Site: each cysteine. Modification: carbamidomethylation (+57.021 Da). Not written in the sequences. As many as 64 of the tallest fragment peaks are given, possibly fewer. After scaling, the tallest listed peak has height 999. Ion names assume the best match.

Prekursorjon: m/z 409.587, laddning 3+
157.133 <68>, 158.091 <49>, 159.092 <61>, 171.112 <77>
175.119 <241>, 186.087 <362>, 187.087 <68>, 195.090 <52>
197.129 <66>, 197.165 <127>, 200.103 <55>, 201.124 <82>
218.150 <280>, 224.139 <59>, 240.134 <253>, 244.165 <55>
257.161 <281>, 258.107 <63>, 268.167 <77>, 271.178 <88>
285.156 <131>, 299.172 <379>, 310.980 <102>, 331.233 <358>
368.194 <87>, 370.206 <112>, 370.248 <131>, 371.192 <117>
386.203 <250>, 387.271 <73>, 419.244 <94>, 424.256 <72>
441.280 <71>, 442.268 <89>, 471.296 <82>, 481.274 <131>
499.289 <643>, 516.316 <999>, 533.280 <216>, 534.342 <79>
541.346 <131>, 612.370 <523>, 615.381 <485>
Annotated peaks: {"y2 +AK": 218.150, "y3 +L": 331.233, "y5 +GQ": 516.316, "y6 +V": 615.381, "b2 +KQ": 257.161, "b3 +E": 386.203, "b4 +L": 499.289, "b5 +L": 612.370, "y2-17": 201.124, "y4-18": 441.280, "y4-17": 442.268, "b2-17": 240.134, "b3-18": 368.194, "b4-18": 481.274, "a4": 471.296, "internal GQ-28": 158.091, "internal GQ": 186.087, "internal QE": 258.107, "internal VGQ": 285.156, "internal GQL": 299.172, "internal GQLA": 370.206, "internal QEL": 371.192}
ID: KQELLVGQLAK, favoured, 70% / KQELLVGQIAK, outside chance, 30%
Observed mass: 1225.739 Da

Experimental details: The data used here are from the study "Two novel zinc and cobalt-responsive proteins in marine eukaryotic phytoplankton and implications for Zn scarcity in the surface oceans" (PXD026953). Conditions of this sample: organism: Thalassiosira pseudonana; strain: CCMP1335; material: whole cells; treatment: cobalt added (no zinc); time: log phase; medium: EDTA-buffered trace metal seawater medium. For digestion, trypsin was used. Data were collected on Q Exactive.